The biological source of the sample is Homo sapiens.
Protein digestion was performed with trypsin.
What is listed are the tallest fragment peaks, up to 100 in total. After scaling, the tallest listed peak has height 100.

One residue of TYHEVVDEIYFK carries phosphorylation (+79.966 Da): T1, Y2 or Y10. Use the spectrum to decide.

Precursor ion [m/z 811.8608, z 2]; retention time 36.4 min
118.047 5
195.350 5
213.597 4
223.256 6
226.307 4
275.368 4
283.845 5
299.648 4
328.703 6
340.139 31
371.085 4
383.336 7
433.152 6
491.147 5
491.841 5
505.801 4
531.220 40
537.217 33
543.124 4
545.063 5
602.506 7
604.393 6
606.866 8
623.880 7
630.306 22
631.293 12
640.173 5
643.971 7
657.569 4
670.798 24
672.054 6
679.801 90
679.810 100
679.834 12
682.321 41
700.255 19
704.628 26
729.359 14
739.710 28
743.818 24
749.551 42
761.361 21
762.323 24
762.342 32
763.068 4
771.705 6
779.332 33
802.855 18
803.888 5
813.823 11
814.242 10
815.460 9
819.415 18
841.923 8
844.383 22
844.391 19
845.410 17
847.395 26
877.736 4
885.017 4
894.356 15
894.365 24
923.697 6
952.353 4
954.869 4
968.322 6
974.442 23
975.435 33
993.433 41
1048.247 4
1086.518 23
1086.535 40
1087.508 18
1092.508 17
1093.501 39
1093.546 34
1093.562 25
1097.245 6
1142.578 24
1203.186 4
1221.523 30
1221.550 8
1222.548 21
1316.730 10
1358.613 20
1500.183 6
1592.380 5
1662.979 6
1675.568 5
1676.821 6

The site turns out to be Y10: TYHEVVDEIY[Phospho]FK. The signal assigned to b4 at 531.220, y10²⁺ at 679.801 and y7 at 993.433 is compatible with Y10 and not with Y2. With the modification on Y10 there is a fit to b4 at 531.220, y10²⁺ at 679.801 and y7 at 993.433; with it on T1 there is not.

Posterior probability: 99%
Marked peaks: 531.22 b4; 537.22 y3; 670.80 y10-H2O²⁺; 679.80 y10²⁺; 729.36 b6; 762.32 y5-NH3; 779.33 y5; 802.86 p-H2O²⁺; 844.38 b7; 894.37 y6; 975.44 y7-H2O; 993.43 y7; 1086.52 b9; 1092.51 y8; 1221.55 y9; 1358.61 y10